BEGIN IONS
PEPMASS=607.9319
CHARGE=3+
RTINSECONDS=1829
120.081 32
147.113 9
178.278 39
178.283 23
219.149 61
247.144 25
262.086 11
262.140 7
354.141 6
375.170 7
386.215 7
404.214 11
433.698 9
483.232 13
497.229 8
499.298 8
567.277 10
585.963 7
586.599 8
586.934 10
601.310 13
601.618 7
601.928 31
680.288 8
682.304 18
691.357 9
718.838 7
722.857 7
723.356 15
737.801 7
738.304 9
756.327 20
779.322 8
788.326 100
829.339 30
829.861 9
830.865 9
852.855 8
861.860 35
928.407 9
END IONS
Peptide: VFTDHM[Oxidation]FVM[Oxidation]DYAADK
Estimated confidence: 0.99
Other possibilities: none found
PTMs: oxidation on M6 and oxidation on M9
Precursor mass error: -0.6 ppm
Bond coverage: 11 of 14
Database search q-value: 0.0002
Species: Bacillus subtilis
Order taken from the database: H5-F7
Ion assignments: 147.113 (y1); 262.140 (y2); 404.214 (y4); 567.277 (y5); 682.304 (y6); 829.339 (y7); 928.407 (y8); 680.288 (y11^2); 737.801 (y12^2); 788.326 (y13^2); 861.860 (y14^2); 247.144 (b2); 497.229 (b8^2); 756.327 (y13-CH4SO^2); 779.322 (y13-H2O^2); 829.861 (y14-CH4SO^2); 852.855 (y14-H2O^2); 219.149 (a2); 586.599 (prec-CH4SO^3); 601.928 (prec-H2O^3); 354.141 (int TDH); 120.081 (F immonium); 586.934 (prec-CH4SO^3 13C); 738.304 (y12^2 13C)

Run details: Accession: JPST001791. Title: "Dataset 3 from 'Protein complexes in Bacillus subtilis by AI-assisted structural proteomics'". The sample material stems from Bacillus subtilis subsp. subtilis str. 168. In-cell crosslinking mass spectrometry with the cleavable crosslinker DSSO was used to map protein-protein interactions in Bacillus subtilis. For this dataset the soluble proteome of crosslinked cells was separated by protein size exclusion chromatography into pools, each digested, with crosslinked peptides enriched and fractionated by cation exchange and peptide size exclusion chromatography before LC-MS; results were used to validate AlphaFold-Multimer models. Enzyme used for proteolysis: trypsin. The instrument in this experiment was Orbitrap Fusion Lumos.